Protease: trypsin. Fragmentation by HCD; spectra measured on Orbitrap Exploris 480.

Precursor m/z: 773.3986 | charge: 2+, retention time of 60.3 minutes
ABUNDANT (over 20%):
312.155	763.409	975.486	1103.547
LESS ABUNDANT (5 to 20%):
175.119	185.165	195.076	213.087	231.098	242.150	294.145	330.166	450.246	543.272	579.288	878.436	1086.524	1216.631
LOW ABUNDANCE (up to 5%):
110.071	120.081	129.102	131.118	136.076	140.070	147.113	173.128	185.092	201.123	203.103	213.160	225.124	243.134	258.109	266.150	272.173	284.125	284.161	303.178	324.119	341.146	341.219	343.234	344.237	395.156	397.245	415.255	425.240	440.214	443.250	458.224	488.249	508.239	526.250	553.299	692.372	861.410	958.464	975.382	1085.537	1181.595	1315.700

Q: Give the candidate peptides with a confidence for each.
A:
#1 ETVIQPDALEFQR (secure, 99%)

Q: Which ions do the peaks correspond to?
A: {"175.119": "y1", "303.178": "y2", "450.246": "y3", "579.288": "y4", "692.372": "y5", "763.409": "y6", "878.436": "y7", "975.486": "y8", "488.249": "y8^2", "1103.547": "y9", "1216.631": "y10", "1315.700": "y11", "231.098": "b2", "330.166": "b3", "443.250": "b4", "861.410": "y7-NH3", "958.464": "y8-NH3", "1085.537": "y9-H2O", "1086.524": "y9-NH3", "543.272": "y9-H2O^2", "213.087": "b2-H2O", "312.155": "b3-H2O", "425.240": "b4-H2O", "553.299": "b5-H2O", "203.103": "a2", "415.255": "a4", "173.128": "internal-TV-CO", "185.165": "internal-VI-CO", "201.123": "internal-TV", "213.160": "internal-VI", "225.124": "internal-LE-H2O", "242.150": "internal-IQ", "243.134": "internal-LE", "284.125": "internal-PDA", "341.146": "internal-QPD", "341.219": "internal-VIQ", "526.250": "internal-PDALE", "120.081": "imm F"}